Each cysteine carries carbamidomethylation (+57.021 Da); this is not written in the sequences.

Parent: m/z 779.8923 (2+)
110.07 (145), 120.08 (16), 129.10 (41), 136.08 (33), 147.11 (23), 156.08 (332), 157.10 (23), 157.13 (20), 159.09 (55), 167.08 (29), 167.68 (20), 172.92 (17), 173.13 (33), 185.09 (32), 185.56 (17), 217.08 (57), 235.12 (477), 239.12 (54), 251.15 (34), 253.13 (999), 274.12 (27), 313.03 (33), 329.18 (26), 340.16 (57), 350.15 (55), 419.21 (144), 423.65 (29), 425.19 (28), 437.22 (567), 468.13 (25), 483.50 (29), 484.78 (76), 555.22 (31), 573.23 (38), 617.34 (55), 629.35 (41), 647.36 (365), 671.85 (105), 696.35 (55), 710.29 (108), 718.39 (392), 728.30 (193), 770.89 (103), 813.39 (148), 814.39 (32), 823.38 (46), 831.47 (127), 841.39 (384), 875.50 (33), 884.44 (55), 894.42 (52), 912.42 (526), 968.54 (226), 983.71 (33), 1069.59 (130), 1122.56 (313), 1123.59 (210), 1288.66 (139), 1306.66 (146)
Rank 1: TDSWTHLAPLPSPH
Confidence: 0.99
Modifications: none
Precursor error: +8.0 ppm
Bond coverage: 10 of 13
Protein match: Kelch-like protein 33 (KLHL33, A6NCF5)
Residues: 442-455
Measured neutral mass: 1557.770 Da
What each peak is: 156.08 (y1), 253.13 (y2), 340.16 (y3), 437.22 (y4), 647.36 (y6), 718.39 (y7), 831.47 (y8), 968.54 (y9), 484.78 (y9++), 1069.59 (y10), 671.85 (y12++), 217.08 (b2), 728.30 (b6), 841.39 (b7), 912.42 (b8), 1122.56 (b10), 1306.66 (b12), 235.12 (y2-H2O), 419.21 (y4-H2O), 629.35 (y6-H2O), 573.23 (b5-H2O), 710.29 (b6-H2O), 823.38 (b7-H2O), 894.42 (b8-H2O), 813.39 (a7), 770.89 (prec-H2O++), 157.10 (internal-PS-CO), 167.08 (internal-PS-H2O), 185.09 (internal-PS), 239.12 (internal-TH), 251.15 (internal-HL), 274.12 (internal-SW), 425.19 (internal-WTH), 110.07 (imm(H)), 159.09 (imm(W))

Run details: Species sampled: Homo sapiens. The data were collected using HCD fragmentation.